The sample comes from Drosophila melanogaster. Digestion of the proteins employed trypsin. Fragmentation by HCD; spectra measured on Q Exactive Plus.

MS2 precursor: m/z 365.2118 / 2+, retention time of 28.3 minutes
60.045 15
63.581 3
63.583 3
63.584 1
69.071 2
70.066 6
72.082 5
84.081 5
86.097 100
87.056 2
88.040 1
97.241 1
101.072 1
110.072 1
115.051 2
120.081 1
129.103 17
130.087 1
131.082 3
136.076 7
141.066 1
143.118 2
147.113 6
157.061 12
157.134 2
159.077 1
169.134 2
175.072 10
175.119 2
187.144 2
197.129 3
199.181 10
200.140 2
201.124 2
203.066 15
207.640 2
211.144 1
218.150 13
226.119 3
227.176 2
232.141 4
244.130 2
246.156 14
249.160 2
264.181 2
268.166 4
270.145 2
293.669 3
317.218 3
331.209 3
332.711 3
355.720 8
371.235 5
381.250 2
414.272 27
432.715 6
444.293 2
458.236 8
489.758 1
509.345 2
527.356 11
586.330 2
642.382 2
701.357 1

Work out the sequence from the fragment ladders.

Precursor (2+) at m/z 365.2118: neutral mass 728.409 Da.

The y-ion series, read from the C-terminus, with a start of 19.018 (water plus a proton):
y1 147.113: +128.095 = K
y2 218.150: +71.037 = A
y3 317.218: +99.068 = V
y4 414.272: +97.054 = P
y5 527.356: +113.084 = L/I
y6 642.382: +115.026 = D
Gap from the last y ion to MH+: 87.03 = S

Peptide match SDLPVAK; calc. mass 728.407 Da. The mass differences alone cannot distinguish L from I.

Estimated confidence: confident, 99%
Ions assigned: immonium L/I = 86.10 | y4 = 414.27 | y1-H2O = 129.10 | a1 = 60.05 | b2 = 203.07 | y2 = 218.15 | y5 = 527.36 | a2 = 175.07 | y1 = 147.11 | immonium P = 70.07 | immonium V = 72.08 | immonium K-NH3 = 84.08 | int PVA = 268.17 | int PV = 197.13 | y3 = 317.22 | int PV-CO = 169.13 | y6 = 642.38 | y4²⁺ = 207.64 | y5²⁺ = 264.18 | y2-H2O = 200.14 | y2-NH3 = 201.12 | int LPVA = 381.25 | int LP = 211.14 | y1-NH3 = 130.09 | immonium D = 88.04